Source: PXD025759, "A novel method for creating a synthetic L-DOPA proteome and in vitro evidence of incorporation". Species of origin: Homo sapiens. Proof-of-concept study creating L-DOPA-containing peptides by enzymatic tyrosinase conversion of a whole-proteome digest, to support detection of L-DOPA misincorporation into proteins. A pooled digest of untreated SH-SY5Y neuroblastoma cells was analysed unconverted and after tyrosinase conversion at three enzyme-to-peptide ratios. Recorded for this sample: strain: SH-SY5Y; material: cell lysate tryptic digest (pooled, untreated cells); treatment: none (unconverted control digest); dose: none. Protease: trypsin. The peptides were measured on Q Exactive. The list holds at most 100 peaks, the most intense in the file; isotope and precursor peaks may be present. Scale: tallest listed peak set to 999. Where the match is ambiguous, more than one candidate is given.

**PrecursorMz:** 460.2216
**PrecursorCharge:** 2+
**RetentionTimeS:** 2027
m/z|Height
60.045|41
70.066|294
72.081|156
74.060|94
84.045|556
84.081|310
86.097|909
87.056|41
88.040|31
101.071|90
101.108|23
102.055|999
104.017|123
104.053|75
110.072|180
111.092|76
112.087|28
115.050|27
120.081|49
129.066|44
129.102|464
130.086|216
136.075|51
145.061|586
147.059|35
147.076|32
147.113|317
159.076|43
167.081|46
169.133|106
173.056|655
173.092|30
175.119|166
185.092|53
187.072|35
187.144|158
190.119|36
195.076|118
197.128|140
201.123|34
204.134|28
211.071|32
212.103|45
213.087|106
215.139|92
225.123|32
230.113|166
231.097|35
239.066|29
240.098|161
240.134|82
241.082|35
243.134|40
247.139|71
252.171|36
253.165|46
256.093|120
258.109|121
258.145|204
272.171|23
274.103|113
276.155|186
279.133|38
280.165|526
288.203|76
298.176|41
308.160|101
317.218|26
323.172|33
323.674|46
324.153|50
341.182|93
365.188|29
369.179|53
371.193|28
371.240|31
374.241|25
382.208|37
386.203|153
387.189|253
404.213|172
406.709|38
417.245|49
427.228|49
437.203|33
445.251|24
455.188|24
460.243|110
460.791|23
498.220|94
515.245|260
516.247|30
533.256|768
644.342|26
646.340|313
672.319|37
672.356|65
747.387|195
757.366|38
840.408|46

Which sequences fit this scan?
(+43.01)-ETIEQEK
Match confidence: 0.90
Runners-up: none

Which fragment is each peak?
147.113 → y1
276.155 → y2
404.213 → y3
533.256 → y4
646.340 → y5
323.674 → y5++
747.387 → y6
173.056 → b1
274.103 → b2
387.189 → b3
129.102 → y1-H2O
130.086 → y1-NH3
258.145 → y2-H2O
386.203 → y3-H2O
515.245 → y4-H2O
365.188 → y6-H2O++
256.093 → b2-H2O
369.179 → b3-H2O
498.220 → b4-H2O
145.061 → a1
187.144 → int. TI-CO
197.128 → int. TI-H2O
215.139 → int. TI
225.123 → int. IE-H2O
230.113 → int. EQ-CO
240.098 → int. EQ-H2O
243.134 → int. IE
258.109 → int. EQ
371.193 → int. IEQ
74.060 → immonium T
84.045 → immonium E-H2O
84.081 → immonium K-NH3
86.097 → immonium L/I
101.071 → immonium Q
101.108 → immonium K
102.055 → immonium E
516.247 → y4-H2O iso1

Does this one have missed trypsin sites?
None.

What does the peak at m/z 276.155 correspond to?
At m/z 276.155 the ion is y2, which denotes the last 2 residues (EK), charge 1+.

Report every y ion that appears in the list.
y1, y2, y3, y4, y5 and y6.